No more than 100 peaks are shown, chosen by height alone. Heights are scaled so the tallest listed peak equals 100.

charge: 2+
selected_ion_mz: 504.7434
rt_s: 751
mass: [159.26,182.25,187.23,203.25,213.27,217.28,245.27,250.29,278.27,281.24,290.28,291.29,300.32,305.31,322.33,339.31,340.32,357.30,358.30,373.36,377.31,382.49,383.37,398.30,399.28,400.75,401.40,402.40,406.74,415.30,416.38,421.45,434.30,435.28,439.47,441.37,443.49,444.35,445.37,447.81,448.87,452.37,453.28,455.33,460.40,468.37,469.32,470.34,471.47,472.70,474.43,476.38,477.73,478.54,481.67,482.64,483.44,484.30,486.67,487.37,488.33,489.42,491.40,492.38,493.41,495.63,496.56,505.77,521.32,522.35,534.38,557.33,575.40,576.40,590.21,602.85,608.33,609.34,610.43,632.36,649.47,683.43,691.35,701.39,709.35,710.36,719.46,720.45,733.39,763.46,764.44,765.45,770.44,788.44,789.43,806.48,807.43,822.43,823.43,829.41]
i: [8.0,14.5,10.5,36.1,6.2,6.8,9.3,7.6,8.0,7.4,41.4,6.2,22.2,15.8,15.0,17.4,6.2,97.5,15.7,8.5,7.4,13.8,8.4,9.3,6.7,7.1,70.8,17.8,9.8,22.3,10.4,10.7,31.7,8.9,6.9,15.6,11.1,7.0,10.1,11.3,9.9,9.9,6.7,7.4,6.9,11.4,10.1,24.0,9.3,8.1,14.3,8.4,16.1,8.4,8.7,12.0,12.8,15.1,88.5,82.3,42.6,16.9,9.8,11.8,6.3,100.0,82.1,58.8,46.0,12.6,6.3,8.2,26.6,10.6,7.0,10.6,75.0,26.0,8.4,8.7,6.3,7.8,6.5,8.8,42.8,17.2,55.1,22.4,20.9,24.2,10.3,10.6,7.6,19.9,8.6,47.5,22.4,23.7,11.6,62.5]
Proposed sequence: SVLTSSGSSPS
How sure: very high
Formula: C40H69N11O19 | Monoisotopic mass: 1007.4771 Da | Cleavages seen: 8 of 10 | From protein: CUGBP Elav-like family member 1 (CELF1, Q92879) | Position in protein: 292-302 | Taxon: Homo sapiens | Measured neutral mass: 1007.472 Da | Specificity: one end was not made by the enzyme | Order taken from the database: S1-V2, P10-S11
Fragment ions:
- y2, 203.25
- y3, 290.28
- y4, 377.31
- y5, 434.30
- y6, 521.32
- y7, 608.33
- y8, 709.35
- y9, 822.43
- b2, 187.23
- b3, 300.32
- b4, 401.40
- b6, 575.40
- b7, 632.36
- b8, 719.46
- b9, 806.48
- y8-H2O, 691.35
- b5-H2O, 470.34
- b9-H2O, 788.44
- a2, 159.26
- a4, 373.36
- a5, 460.40
- p-H2O 2+, 495.63
- b4 isotope, 402.40
- y5 isotope, 435.28
- b5-H2O isotope, 471.47
- y6 isotope, 522.35
- b6 isotope, 576.40
- y7 isotope, 609.34
- y8 isotope, 710.36
- b8 isotope, 720.45
- b9-H2O isotope, 789.43
- b9 isotope, 807.43
- y9 isotope, 823.43

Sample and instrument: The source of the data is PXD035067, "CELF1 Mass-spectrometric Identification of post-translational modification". The sample comes from Homo sapiens. GFP-trap immunoprecipitation of GFP-CELF1, SDS-PAGE gel excision (50-120 kDa), trypsin or chymotrypsin digestion; nano-LC C18 45 min gradient, Orbitrap Fusion Lumos DDA top 30, CID ion trap MS/MS; Mascot search with phospho and GlyGly modifications. The protease used was chymotrypsin. Instrument: Orbitrap Fusion Lumos; fragmentation: CID. Fragments were measured at unit resolution, so match them within 0.5 m/z.